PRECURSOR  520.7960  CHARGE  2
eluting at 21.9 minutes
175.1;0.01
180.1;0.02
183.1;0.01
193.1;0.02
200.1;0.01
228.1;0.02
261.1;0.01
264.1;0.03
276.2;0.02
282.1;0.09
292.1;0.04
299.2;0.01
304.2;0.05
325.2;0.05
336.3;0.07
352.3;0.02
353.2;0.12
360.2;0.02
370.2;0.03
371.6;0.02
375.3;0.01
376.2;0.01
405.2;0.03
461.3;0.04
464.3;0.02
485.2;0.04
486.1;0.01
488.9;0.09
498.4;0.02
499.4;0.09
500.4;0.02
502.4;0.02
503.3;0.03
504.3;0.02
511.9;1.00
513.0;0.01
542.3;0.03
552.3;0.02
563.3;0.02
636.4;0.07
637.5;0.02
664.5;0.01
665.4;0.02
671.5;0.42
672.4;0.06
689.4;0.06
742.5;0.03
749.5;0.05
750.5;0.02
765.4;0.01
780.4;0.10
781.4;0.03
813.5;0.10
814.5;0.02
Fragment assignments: 461.3 [y5+], 671.5 [y7+ +PI], 336.3 [y7++], 742.5 [y8+ +A], 813.5 [y9+ +A], 370.2 [b4+], 282.1 [b3-NH3+], 353.2 [b4-NH3+], 511.9 [p-H2O++], 672.4 [y7+ M+1], 814.5 [y9+ M+1]
Assignment: QVAAPITGGAR
Certainty: confident
Elemental formula: C44H77N15O14; Calculated mass: 1039.5774 Da; Intensity explained: 62%; Backbone bonds with an ion: 4 of 10; Protein: ABC transporter permease (yehY, A0A045I5E1); Residues: 219-229; Observed mass: 1039.577 Da; Order taken from the database: Q1-V2, P5-I6, T7-R11

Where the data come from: The specimen is from Mycobacterium tuberculosis variant bovis BCG. Conditions of this sample: strain: BCG; material: membrane vesicles; extract: SDS-PAGE in-gel tryptic digest. The digesting enzyme was trypsin. Spectra from LTQ Orbitrap Velos Pro. The fragment scans are low resolution (about ±0.5 m/z).